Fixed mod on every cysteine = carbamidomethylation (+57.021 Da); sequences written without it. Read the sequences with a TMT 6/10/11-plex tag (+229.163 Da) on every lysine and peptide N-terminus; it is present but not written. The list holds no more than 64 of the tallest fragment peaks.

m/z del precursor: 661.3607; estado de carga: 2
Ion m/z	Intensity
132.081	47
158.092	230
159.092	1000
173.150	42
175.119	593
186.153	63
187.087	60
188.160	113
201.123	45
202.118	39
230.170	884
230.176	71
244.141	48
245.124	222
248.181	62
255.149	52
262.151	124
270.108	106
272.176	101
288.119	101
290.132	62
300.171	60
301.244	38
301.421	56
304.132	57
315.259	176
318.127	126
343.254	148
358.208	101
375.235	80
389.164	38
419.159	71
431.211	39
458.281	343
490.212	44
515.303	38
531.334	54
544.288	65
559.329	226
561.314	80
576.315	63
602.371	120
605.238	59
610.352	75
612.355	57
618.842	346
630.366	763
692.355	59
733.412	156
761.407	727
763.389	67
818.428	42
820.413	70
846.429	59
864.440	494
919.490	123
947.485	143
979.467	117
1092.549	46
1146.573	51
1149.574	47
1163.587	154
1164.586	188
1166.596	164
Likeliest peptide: LDTAMWLSR
Posterior probability: 99%
Also possible: -
Calculated monoisotopic mass: 1320.7063 Da | Precursor error: +0.4 ppm | Explained intensity: 80% | Taxon: Mus musculus | Neutral mass: 1320.707 Da | Order not shown by the fragments: none
Fragment annotation: y1-NH3 = 158.092, W immonium = 159.092, y1 = 175.119, int(LS) = 201.123, intact tag = 230.170, y2-H2O = 244.141, y2-NH3 = 245.124, y2 = 262.151, int(DTA-H2O) = 270.108, int(WL-CO) = 272.176, int(DTA) = 288.119, int(MW-CO) = 290.132, int(WL) = 300.171, int(TAM) = 304.132, a1 = 315.259, int(MW) = 318.127, b1 = 343.254, y3-NH3 = 358.208, y3 = 375.235, int(AMW) = 389.164, int(DTAM) = 419.159, int(MWL) = 431.211, b2 = 458.281, int(TAMW) = 490.212, a3 = 531.334, y4-NH3 = 544.288, b3 = 559.329, y4 = 561.314, a4 = 602.371, b4-H2O = 612.355, b4 = 630.366, y5 = 692.355, a5 = 733.412, b5 = 761.407, y6 = 763.389, y7-H2O = 846.429, y7 = 864.440, a6 = 919.490, b6 = 947.485, y8 = 979.467

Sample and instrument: Sample origin: Mus musculus. Sample details: run type: fraction series; material: hippocampus; time: 12 months of age; extract: RIPA-insoluble fraction (8 M urea, 2% SDS); tmt mix: wild type and N40K transgenic; fraction: 25. Digested with trypsin. Instrument used: Q Exactive HF. Fragmentation used: HCD.